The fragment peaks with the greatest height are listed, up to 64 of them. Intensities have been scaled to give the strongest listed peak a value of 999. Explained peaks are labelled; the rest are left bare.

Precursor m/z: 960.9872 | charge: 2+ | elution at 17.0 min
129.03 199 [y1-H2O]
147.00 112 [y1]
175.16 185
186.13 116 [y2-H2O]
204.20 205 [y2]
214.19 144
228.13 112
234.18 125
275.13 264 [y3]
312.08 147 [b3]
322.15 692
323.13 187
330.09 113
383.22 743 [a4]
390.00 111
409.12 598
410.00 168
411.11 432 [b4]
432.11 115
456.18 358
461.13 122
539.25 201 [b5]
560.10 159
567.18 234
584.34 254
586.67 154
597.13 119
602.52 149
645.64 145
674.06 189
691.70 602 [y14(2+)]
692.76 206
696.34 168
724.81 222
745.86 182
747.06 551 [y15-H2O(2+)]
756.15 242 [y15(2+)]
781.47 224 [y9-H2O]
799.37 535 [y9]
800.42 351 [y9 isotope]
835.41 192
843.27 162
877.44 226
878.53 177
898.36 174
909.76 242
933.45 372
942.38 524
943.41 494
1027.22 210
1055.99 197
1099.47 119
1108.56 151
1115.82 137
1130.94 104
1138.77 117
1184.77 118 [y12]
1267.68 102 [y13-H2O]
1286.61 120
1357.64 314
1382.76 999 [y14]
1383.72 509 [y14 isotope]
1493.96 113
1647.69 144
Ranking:
#1 (pyro)-QEAVQPTEKQPSSGPVAGK | 0.99
Molecular formula: C82H133N23O30
Matched intensity: 41%
Bonds covered: 8 of 18
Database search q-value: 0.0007
Residues whose order the peaks leave open: Q1-A3, P6-T7, E8-Q10, P11-V16

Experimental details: Biological source: Xenopus laevis. Sample details: material: egg extract; extract: biotinylated H3.3 N-terminal tail peptide pull-down, streptavidin beads. Proteolysis was carried out with trypsin. Spectra were acquired by HCD fragmentation; the instrument was Orbitrap Fusion. Expect fragment mass errors of up to 0.5 m/z.